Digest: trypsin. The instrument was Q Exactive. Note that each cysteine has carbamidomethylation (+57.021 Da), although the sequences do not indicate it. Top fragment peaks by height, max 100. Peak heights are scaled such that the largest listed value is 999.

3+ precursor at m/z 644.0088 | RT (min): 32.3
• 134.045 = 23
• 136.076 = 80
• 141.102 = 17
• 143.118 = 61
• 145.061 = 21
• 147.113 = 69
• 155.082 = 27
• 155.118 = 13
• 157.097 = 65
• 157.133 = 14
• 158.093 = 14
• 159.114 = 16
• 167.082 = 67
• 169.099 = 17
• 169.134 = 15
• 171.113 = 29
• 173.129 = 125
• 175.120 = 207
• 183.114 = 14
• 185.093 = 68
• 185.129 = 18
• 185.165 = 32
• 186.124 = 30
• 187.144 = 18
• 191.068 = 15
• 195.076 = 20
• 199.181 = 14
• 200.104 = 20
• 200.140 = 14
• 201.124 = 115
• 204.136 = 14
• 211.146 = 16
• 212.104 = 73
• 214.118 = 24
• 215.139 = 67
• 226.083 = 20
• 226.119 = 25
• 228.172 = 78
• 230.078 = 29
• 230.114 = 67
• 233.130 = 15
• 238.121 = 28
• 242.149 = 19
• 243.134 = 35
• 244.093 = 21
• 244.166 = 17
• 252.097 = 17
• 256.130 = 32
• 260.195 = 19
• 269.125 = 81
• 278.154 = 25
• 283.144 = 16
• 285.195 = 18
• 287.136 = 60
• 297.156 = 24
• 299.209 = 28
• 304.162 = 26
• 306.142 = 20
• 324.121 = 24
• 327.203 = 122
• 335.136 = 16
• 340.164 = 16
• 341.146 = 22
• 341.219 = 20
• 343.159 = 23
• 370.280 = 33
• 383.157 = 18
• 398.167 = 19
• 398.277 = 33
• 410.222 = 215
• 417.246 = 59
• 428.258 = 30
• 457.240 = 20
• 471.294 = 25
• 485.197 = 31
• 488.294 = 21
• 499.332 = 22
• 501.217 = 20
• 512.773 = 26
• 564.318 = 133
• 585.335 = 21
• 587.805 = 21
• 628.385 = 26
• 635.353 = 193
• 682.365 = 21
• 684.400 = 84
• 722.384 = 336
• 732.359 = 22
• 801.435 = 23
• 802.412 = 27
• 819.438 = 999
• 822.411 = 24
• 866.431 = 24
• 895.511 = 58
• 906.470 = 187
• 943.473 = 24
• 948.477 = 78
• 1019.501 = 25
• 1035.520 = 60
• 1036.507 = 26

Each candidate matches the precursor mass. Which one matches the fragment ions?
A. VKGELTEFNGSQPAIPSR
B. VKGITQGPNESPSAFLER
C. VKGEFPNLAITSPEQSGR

Choose B, VKGITQGPNESPSAFLER. Matched ions (b and y): 3 for A, 17 for B and 3 for C.

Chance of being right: 99%
Matched peaks: 819.438 y7 | 722.384 y6 | 410.222 y7++ | 175.120 y1 | 635.353 y5 | 906.470 y8 | 564.318 y4 | 684.400 b7 | 269.125 internal-GPN | 228.172 b2 | 212.104 internal-PN | 185.093 internal-SP | 230.114 internal-TQ | 215.139 internal-IT | 167.082 internal-SP-H2O | 157.097 internal-SP-CO | 143.118 internal-GI-CO | 287.136 y2-NH3 | 1035.520 y9 | 417.246 y3 | 895.511 b9 | 243.134 internal-LE | 370.280 a4 | 398.277 b4 | 256.130 internal-PSA | 186.124 internal-KG | 171.113 internal-GI | 299.209 internal-KGI | 238.121 internal-PSA-H2O | 155.082 internal-GP | 802.412 y7-NH3 | 304.162 y2 | 512.773 b10++ | 801.435 y7-H2O | 499.332 b5 | 341.146 internal-PNE | 244.093 internal-NE | 226.083 internal-NE-H2O | 398.167 internal-GPNE | 285.195 b3 | 187.144 internal-IT-CO | 211.146 b2-NH3 | 158.093 y1-NH3